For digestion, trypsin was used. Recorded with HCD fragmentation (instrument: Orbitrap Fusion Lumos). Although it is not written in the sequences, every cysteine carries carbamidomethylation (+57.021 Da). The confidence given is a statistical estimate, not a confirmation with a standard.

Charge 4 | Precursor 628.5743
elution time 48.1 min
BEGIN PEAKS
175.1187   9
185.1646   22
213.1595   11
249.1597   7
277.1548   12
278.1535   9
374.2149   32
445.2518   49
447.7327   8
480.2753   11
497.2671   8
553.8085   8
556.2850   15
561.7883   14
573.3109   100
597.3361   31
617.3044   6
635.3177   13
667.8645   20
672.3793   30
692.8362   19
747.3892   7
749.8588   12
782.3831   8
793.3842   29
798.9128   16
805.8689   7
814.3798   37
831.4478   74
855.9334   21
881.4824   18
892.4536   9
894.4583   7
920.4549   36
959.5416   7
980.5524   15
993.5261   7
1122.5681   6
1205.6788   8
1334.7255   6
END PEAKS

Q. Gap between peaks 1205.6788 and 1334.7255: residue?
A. Measured gap 129.0467 versus residue mass 129.0426: a match to glutamate (E).

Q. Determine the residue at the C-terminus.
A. Arginine, i.e. R.

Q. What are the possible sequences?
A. LVPGRHDIAFVEFDNEVQAGAAR
How sure: firm, 99%

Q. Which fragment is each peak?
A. 573.3109: y_6, 445.2518: y_5, 920.4549: b_16^2, 374.2149: y_4, 672.3793: y_7, 185.1646: a_2, 855.9334: b_15^2, 667.8645: b_12^2, 798.9128: b_14^2, 556.2850: y_6-NH3, 480.2753: b_9^2, 213.1595: b_2, 175.1187: y_1, 553.8085: b_10^2, 1205.6788: b_11, 959.5416: b_9, 1334.7255: b_12